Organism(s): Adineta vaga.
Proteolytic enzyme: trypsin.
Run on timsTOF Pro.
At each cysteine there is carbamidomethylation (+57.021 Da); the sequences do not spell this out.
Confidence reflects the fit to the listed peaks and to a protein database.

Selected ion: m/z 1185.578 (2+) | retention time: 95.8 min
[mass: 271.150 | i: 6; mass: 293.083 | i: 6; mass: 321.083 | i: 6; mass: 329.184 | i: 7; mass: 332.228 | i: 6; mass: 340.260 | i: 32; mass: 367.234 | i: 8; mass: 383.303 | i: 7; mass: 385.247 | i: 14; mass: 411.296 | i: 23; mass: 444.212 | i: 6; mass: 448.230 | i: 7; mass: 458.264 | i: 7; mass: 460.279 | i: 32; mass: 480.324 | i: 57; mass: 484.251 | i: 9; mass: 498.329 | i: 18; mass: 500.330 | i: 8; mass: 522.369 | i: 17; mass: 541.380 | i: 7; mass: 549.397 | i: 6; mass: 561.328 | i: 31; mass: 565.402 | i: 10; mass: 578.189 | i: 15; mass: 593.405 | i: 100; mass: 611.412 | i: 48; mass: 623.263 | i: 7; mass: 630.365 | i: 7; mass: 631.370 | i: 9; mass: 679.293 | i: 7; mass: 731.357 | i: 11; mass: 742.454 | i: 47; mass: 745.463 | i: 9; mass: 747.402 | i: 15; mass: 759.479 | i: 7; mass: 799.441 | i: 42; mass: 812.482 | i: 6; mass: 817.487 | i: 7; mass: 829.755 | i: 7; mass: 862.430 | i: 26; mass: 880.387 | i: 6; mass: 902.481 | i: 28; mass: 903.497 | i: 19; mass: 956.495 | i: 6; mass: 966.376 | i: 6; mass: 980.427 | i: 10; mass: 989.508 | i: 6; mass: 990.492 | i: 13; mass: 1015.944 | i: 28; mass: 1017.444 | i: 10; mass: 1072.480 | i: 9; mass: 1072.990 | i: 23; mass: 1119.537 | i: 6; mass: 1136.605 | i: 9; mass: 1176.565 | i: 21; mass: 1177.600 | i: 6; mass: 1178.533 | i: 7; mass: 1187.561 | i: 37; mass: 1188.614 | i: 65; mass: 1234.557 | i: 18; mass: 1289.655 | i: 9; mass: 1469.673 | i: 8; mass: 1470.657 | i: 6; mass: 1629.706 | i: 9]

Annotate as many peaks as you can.
y4 460.28
y5 561.33
y6 747.40
y7 862.43
y8 990.49
y9 1119.54
y10 1234.56
y16²⁺ 980.43
y17²⁺ 1015.94
y18²⁺ 1072.48
b3 340.26
b4 411.30
b5 498.33
b6 611.41
b7 742.45
b8 902.48
b9 989.51
b5-H2O 480.32
b6-H2O 593.41
a4 383.30
precursor-H2O²⁺ 1176.57
int. IIAS 385.25

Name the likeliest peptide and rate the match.
IIIASIMCSFDEQDWTELAK (99%)

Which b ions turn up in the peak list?
b3, b4, b5, b6, b7, b8 and b9.

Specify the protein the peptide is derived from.
Dihydropyrimidine dehydrogenase [NADP(+)] (B2ZF83), residues 645 to 664 (other genes whose proteins hold it: 1).

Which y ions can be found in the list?
y4, y5, y6, y7, y8, y9, y10, y16, y17 and y18.

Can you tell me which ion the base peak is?
That peak, m/z 593.405, is b6-H2O: the first 6 residues (IIIASI), charge 1+ after loss of water.